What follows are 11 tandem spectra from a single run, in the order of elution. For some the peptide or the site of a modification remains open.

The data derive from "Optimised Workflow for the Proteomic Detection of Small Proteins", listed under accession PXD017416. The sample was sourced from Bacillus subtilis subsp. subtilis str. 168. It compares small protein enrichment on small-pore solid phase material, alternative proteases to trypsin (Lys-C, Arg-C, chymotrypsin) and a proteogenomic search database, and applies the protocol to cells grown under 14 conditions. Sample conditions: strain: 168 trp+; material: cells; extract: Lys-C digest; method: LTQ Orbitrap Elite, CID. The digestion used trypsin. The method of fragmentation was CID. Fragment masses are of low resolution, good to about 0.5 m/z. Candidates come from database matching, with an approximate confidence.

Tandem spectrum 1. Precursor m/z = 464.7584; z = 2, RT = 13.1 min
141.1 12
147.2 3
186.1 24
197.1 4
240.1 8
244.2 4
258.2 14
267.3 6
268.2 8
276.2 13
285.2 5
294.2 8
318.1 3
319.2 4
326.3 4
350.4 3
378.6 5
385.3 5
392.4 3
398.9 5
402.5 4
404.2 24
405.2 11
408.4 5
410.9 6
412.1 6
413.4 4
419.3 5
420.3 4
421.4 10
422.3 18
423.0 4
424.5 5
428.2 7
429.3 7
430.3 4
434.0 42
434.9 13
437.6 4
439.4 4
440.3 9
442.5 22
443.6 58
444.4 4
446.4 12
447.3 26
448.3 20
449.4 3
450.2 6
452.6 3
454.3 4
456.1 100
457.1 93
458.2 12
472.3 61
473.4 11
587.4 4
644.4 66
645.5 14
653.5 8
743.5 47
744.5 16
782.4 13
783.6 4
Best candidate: [+57.0215]-KVGDPVEK (85%); other (15%)
Matched peaks: 147.2 [y1], 186.1 [b1], 258.2 [y2-H2O], 267.3 [b2-H2O], 268.2 [b2-NH3], 276.2 [y2], 294.2 [y5(2+)], 429.3 [a4], 440.3 [b4-NH3], 454.3 [y4-H2O], 456.1 [parent-H2O(2+)], 472.3 [y4], 473.4 [y4 iso1], 587.4 [y5], 644.4 [y6], 645.5 [y6 iso1], 653.5 [b6], 743.5 [y7], 744.5 [y7 iso1], 782.4 [b7], 783.6 [b7 iso1]

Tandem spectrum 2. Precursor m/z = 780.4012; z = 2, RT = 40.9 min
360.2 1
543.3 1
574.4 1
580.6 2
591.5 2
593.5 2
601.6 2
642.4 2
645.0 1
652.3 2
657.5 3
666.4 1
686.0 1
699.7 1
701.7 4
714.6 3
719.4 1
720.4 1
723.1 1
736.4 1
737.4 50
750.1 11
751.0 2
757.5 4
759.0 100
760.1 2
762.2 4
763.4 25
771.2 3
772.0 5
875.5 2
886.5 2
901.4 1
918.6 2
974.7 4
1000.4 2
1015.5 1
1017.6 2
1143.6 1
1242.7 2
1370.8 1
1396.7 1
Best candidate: no confident match

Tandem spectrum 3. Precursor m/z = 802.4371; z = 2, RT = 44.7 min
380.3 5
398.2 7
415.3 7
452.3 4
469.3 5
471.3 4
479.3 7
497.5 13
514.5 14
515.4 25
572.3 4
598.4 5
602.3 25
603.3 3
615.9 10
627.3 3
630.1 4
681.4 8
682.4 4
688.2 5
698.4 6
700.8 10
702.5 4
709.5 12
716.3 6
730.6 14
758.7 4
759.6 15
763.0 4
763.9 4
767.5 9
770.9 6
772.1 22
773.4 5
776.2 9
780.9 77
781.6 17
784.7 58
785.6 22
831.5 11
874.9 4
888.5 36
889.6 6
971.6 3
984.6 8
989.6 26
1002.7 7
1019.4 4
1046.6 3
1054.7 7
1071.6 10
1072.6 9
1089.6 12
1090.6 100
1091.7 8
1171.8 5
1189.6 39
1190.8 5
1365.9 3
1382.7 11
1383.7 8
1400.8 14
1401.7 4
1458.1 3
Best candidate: SVGK[+43.0058]VTTGTQSPTLGK (75%); [+43.0058]-SVGKVTTGTQSPTLGK (10%)
Same sequence; the site is what is uncertain.
Matched peaks, taking the likeliest candidate: 398.2 [b4-NH3], 415.3 [b4], 497.5 [y5-H2O or b5-NH3], 514.5 [b5], 515.4 [y5], 598.4 [b6-NH3], 602.3 [y6], 603.3 [y6 iso1], 698.4 [b7-H2O], 709.5 [y14(2+)], 716.3 [b7], 730.6 [y7], 773.4 [b8], 831.5 [y8], 888.5 [y9], 889.6 [y9 iso1], 971.6 [y10-H2O], 984.6 [b10-H2O], 989.6 [y10], 1071.6 [b11-H2O], 1089.6 [b11], 1090.6 [y11], 1091.7 [y11 iso1], 1171.8 [y12-H2O], 1189.6 [y12], 1190.8 [y12 iso1], 1382.7 [b14-H2O], 1400.8 [b14], 1401.7 [b14 iso1]

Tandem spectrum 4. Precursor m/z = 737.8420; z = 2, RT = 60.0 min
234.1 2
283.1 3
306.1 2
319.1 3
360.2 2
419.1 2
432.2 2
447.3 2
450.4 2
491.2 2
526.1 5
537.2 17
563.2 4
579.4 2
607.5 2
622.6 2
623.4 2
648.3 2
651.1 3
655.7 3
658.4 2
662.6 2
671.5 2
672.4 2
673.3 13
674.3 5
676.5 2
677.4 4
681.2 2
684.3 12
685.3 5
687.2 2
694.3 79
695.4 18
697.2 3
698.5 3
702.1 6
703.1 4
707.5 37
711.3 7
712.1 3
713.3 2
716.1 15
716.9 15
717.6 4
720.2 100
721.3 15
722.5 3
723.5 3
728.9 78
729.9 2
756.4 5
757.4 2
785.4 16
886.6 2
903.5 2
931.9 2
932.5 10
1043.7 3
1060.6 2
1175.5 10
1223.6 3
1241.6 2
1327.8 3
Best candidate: [+43.0058]-QKDQFTFSTDSK (45%); QK[+43.0058]DQFTFSTDSK (40%); other (15%)
Same sequence; the site is what is uncertain.
Matched peaks, taking the likeliest candidate: 234.1 [y2], 283.1 [b2-NH3], 432.2 [y4-H2O], 526.1 [b4-NH3], 537.2 [y5], 673.3 [b5-NH3], 674.3 [b5-NH3 iso1], 684.3 [y6], 685.3 [y6 iso1], 728.9 [parent-H2O(2+)], 785.4 [y7], 932.5 [y8], 1060.6 [y9], 1175.5 [y10], 1223.6 [b10-H2O], 1241.6 [b10]

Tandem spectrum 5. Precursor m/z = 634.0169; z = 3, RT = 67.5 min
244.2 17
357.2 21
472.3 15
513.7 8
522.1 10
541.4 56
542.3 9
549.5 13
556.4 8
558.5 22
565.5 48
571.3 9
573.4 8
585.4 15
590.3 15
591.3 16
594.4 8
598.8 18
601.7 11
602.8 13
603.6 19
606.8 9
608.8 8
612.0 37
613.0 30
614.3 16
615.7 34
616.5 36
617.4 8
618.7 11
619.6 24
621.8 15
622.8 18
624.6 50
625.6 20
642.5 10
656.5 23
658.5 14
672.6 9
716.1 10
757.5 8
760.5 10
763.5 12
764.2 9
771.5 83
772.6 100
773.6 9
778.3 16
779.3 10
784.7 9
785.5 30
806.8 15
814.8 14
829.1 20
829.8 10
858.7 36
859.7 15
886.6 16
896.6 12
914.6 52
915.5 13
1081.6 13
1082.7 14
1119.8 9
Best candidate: unassigned

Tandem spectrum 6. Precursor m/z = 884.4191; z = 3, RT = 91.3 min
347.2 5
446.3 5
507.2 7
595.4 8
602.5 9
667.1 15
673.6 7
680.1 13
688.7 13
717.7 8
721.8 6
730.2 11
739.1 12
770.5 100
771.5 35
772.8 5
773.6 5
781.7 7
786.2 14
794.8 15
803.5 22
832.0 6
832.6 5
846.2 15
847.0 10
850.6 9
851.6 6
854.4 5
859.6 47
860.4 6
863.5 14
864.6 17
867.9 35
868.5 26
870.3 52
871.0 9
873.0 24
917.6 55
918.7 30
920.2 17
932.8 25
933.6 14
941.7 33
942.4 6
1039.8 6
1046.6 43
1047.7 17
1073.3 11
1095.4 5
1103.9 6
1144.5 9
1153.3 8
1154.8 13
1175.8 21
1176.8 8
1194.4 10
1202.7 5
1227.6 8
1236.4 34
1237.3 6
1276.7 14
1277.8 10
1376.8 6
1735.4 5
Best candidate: [+43.0058]-HYYPHGVEYGETEEFPVQVVTK (80%); other (20%)
Matched peaks: 347.2 [y3], 446.3 [y4], 507.2 [b3], 595.4 [b9(2+)], 673.6 [y6], 688.7 [b11(2+)], 739.1 [b12(2+)], 770.5 [y7], 771.5 [y7 iso1], 803.5 [b13(2+)], 867.9 [b14(2+)], 917.6 [y8], 918.7 [y8 iso1], 941.7 [b15(2+)], 1039.8 [b17(2+)], 1046.6 [y9], 1047.7 [y9 iso1], 1073.3 [y19(2+)], 1103.9 [b18(2+)], 1153.3 [b19(2+)], 1154.8 [y20(2+)], 1175.8 [y10], 1176.8 [y10 iso1], 1202.7 [b20(2+)], 1236.4 [y21(2+)], 1276.7 [y11], 1277.8 [y11 iso1]

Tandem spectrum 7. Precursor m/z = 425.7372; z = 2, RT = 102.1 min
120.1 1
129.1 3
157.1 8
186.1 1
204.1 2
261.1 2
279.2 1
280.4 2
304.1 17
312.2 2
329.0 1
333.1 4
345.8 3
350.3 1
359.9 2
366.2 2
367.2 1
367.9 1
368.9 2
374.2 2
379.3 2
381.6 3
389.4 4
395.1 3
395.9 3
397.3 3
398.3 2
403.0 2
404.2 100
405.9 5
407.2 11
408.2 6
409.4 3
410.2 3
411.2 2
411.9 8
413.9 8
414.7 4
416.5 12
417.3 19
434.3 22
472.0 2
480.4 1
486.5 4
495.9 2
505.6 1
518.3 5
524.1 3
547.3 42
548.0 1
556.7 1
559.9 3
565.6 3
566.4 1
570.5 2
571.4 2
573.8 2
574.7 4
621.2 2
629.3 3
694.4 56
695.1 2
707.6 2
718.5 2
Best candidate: [+43.0058]-LFITEGK (85%); other (15%)
Matched peaks: 157.1 [b1], 204.1 [y2], 304.1 [b2], 333.1 [y3], 389.4 [a3], 416.5 [parent-H2O(2+)], 417.3 [b3], 434.3 [y4], 518.3 [b4], 547.3 [y5], 629.3 [b5-H2O], 694.4 [y6]

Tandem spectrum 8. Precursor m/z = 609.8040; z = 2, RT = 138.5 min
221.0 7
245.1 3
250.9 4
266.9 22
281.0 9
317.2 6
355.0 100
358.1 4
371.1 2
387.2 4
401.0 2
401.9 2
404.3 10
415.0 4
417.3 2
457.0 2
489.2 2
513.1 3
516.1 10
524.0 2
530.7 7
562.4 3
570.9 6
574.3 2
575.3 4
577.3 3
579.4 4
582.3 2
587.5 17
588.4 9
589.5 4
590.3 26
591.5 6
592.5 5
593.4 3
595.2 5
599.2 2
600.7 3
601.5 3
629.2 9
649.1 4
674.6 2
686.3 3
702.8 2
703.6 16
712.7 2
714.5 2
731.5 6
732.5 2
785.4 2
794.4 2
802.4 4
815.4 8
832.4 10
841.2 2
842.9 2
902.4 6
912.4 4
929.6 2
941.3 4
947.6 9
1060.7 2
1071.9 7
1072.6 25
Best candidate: [+43.0058]-DLDEIWSGIK (90%)
Matched peaks: 317.2 [y3], 404.3 [y4], 516.1 [b4], 590.3 [y5], 591.5 [y5 iso1], 629.2 [b5], 703.6 [y6], 815.4 [b6], 832.4 [y7], 902.4 [b7], 941.3 [b8-H2O], 947.6 [y8], 1060.7 [y9], 1072.6 [b9]

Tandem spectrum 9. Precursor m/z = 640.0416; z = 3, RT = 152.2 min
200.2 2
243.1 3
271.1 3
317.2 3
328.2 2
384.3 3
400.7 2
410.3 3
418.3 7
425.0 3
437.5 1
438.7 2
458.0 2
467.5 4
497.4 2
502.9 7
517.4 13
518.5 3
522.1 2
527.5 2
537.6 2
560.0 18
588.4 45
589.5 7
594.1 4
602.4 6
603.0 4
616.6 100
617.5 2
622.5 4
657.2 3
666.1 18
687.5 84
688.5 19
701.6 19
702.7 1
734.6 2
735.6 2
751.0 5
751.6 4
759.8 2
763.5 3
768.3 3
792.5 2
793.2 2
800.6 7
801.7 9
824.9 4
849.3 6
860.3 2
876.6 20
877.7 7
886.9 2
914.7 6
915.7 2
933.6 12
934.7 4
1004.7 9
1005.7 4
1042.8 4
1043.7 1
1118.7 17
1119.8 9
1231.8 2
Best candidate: [+43.0058]-GVAILHEIGANIVAVTLGK (85%); other (15%)
Matched peaks: 200.2 [b2], 271.1 [b3], 384.3 [b4], 418.3 [y4], 467.5 [b9(2+)], 497.4 [b5], 502.9 [b10(2+)], 517.4 [y5], 518.5 [y5 iso1], 560.0 [b11(2+)], 588.4 [y6], 589.5 [y6 iso1], 616.6 [b12(2+)], 666.1 [b13(2+)], 687.5 [y7], 688.5 [y7 iso1], 701.6 [b14(2+)], 751.0 [b15(2+)], 763.5 [b7], 768.3 [y15(2+)], 792.5 [b16-H2O(2+)], 800.6 [y8], 801.7 [b16(2+)], 876.6 [b8], 914.7 [y9], 915.7 [y9 iso1], 933.6 [b9], 934.7 [b9 iso1], 1004.7 [b10], 1005.7 [b10 iso1], 1042.8 [y11], 1043.7 [y11 iso1], 1118.7 [b11], 1119.8 [b11 iso1], 1231.8 [b12]

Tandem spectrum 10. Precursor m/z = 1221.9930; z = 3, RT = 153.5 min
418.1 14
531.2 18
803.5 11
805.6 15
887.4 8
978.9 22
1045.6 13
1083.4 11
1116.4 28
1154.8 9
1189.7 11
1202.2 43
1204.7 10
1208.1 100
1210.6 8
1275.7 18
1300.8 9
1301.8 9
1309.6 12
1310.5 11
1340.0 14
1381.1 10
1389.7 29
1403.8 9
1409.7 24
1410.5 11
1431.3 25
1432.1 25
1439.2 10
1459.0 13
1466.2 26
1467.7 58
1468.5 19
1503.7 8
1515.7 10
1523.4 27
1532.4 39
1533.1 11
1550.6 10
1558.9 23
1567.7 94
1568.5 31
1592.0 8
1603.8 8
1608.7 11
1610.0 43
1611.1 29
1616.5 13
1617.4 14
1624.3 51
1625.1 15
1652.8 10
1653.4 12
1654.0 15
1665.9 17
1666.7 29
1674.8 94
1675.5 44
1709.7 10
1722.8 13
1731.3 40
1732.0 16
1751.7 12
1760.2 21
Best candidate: [+43.0058]-C[+57.0215]DVIAEGVVEATRQVGLTLPLVVRLEGTNVDLGK (65%); other (35%)
Matched peaks: 418.1 [b3], 531.2 [b4 or y5], 803.5 [y8], 805.6 [y15(2+)], 887.4 [b8], 978.9 [y28(3+)], 1045.6 [y10], 1189.7 [y22(2+)], 1275.7 [y24(2+)], 1300.8 [y12], 1340.0 [y25(2+)], 1389.7 [y26(2+)], 1431.3 [b26(2+)], 1439.2 [y27(2+)], 1467.7 [y28(2+)], 1567.7 [y30(2+) or b29(2+)], 1610.0 [y15], 1611.1 [y15 iso1], 1624.3 [y31(2+)], 1652.8 [b15-H2O], 1674.8 [b31(2+)], 1722.8 [y16], 1731.3 [y33(2+) or b32(2+)]

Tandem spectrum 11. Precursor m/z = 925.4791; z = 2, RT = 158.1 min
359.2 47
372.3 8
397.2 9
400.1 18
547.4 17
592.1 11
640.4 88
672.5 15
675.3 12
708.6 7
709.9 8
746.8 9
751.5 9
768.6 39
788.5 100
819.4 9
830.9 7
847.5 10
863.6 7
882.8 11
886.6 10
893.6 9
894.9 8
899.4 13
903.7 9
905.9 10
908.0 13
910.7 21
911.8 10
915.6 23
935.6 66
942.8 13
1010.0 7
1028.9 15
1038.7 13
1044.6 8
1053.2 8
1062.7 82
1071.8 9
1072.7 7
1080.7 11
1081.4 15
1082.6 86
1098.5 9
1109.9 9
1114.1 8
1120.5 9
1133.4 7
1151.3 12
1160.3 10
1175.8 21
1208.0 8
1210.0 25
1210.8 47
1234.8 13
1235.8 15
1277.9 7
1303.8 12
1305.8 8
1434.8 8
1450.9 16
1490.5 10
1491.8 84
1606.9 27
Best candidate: [+43.0058]-ENIFQLFFQPALDPK (90%)
Matched peaks: 359.2 [y3], 372.3 [a3], 400.1 [b3], 547.4 [b4], 640.4 [y6], 675.3 [b5], 751.5 [y7-NH3], 768.6 [y7], 788.5 [b6], 915.6 [y8], 935.6 [b7], 1044.6 [y9-H2O], 1062.7 [y9], 1082.6 [b8], 1175.8 [y10], 1210.8 [b9], 1303.8 [y11], 1450.9 [y12], 1491.8 [b12], 1606.9 [b13]